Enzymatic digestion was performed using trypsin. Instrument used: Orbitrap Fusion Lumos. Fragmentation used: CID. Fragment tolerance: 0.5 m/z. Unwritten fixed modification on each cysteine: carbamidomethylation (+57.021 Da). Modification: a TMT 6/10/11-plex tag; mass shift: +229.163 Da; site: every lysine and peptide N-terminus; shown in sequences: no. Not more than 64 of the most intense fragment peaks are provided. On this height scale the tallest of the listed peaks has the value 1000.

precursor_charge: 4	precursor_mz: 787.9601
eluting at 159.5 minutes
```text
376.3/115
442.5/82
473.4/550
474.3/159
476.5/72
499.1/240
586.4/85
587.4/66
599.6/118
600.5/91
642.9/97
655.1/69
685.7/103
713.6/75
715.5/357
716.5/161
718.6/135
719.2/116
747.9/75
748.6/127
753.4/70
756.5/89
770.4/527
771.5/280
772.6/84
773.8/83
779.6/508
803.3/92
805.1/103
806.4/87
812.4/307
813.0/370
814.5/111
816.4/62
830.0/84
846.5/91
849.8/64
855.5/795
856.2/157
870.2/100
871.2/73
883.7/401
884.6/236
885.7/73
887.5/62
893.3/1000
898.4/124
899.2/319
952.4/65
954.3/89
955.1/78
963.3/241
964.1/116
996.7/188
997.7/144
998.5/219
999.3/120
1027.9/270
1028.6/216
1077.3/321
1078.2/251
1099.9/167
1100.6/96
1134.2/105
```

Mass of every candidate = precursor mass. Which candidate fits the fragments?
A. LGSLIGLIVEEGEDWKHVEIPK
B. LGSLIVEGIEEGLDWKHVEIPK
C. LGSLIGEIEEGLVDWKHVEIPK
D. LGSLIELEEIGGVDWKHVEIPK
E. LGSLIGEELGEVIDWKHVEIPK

LGSLIGLIVEEGEDWKHVEIPK, listed as A. Counting the matched b and y ions gives 29 for A, 19 for B, 19 for C, 18 for D and 20 for E.

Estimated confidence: very high
Assignments:
376.3  y1
473.4  y2
586.4  y3
715.5  y4
814.5  y5
476.5  y6++
655.1  y7++
870.2  y10++
963.3  y12++
1027.9  y13++
1077.3  y14++
813.0  y17+++
713.6  b5
883.7  b7
996.7  b8
1099.9  b16++
779.6  b17+++
812.4  b18+++
855.5  b19+++
770.4  b13++ or b6
474.3  y2 M+1
716.5  y4 M+1
884.6  b7 M+1
997.7  b8 M+1